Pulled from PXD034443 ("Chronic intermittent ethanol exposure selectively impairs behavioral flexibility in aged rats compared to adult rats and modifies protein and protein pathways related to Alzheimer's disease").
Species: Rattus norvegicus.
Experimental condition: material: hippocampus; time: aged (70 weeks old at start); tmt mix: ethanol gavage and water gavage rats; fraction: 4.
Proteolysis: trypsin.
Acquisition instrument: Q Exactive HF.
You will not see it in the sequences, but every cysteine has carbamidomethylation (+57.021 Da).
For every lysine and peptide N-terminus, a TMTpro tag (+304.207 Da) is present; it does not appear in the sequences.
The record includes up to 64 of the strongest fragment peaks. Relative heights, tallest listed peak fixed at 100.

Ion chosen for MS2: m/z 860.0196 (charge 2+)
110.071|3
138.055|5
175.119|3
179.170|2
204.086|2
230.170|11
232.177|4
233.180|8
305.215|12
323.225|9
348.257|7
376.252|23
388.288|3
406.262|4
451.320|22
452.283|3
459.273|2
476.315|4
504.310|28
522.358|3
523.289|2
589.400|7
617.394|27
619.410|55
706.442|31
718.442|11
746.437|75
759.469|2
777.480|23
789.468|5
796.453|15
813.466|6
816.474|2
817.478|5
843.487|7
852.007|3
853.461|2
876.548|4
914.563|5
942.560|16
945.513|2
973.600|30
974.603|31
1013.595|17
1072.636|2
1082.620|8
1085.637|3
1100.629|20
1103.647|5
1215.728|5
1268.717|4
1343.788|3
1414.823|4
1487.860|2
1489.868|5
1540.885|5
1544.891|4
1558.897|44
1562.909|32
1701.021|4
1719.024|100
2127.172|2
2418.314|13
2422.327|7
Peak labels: 451.320 y1+ +K; 522.358 y2+ +A; 619.410 y3+ +P; 706.442 y4+ +S; 777.480 y5+ +A; 876.548 y6+ +V; 973.600 y7+ +P; 1215.728 y9+ +LE; 1343.788 y10+ +Q; 376.252 b1+ +A; 504.310 b2+ +Q; 617.394 b3+ +L; 746.437 b4+ +E; 843.487 b5+ +P; 942.560 b6+ +V; 1013.595 b7+ +A; 1100.629 b8+ +S; 1268.717 b10+ +PA; 759.469 y5-H2O+; 1082.620 b8-H2O+; 348.257 a1+; 476.315 a2+; 589.400 a3+; 718.442 a4+; 914.563 a6+; 1072.636 a8+; 1719.024 parent+; 523.289 int(PVASPA); 305.215 intact tag; 974.603 y7+ iso1
Best hit: AQLEPVASPAK
Certainty: 0.99
Chemical formula: C65[13C]14H133N15[15N]4O22
Calculated mass: 1718.0224 Da
Mass error: +1.3 ppm
Explained intensity: 72%
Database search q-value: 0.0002
Residues whose order the peaks leave open: none